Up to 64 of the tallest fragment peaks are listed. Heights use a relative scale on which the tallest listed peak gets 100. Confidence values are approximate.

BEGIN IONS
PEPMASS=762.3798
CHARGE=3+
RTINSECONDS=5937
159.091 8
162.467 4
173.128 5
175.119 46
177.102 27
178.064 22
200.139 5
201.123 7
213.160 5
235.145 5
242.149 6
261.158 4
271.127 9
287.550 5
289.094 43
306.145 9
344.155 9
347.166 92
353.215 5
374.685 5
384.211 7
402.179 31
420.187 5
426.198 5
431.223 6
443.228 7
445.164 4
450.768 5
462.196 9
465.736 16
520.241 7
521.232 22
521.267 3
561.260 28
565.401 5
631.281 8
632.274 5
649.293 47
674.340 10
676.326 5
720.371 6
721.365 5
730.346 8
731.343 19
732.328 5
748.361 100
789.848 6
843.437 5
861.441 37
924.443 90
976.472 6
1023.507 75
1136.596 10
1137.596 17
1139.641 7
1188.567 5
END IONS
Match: [Carbamidomethyl]-FTNTQVIC[Carbamidomethyl]QIVYSLVDGDR
Chance of being right: 75%
Measured neutral mass: 2284.118 Da
Fragment matches:
mz,ion
173.128,int. SL-CO
175.119,y1+
177.102,a1+
201.123,int. SL
213.160,int. VI
242.149,int. QI
289.094,int. C[Carbamidomethyl]Q
306.145,b2+
344.155,int. NTQ
347.166,y3+
402.179,b3-H2O+
420.187,b3+
445.164,y4-NH3+
462.196,y4+
521.232,b4+
561.260,y5+
631.281,b5-H2O+
632.274,b5-NH3+
649.293,b5+
674.340,y6+
720.371,a6+
730.346,b6-H2O+
731.343,b6-NH3+
748.361,b6+
843.437,b7-H2O+
861.441,b7+
924.443,y8+
1023.507,y9+
1136.596,y10+

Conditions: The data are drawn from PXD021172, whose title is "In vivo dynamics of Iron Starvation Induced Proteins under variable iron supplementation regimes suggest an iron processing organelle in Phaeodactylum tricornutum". The sample under study is from Phaeodactylum tricornutum. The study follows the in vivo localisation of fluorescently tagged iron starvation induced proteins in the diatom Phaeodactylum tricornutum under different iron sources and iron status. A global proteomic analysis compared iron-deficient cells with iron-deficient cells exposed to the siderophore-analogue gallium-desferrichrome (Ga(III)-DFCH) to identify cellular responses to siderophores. Conditions of this sample: material: cells. Protease: trypsin. Measurements were performed with Q Exactive Plus as the instrument.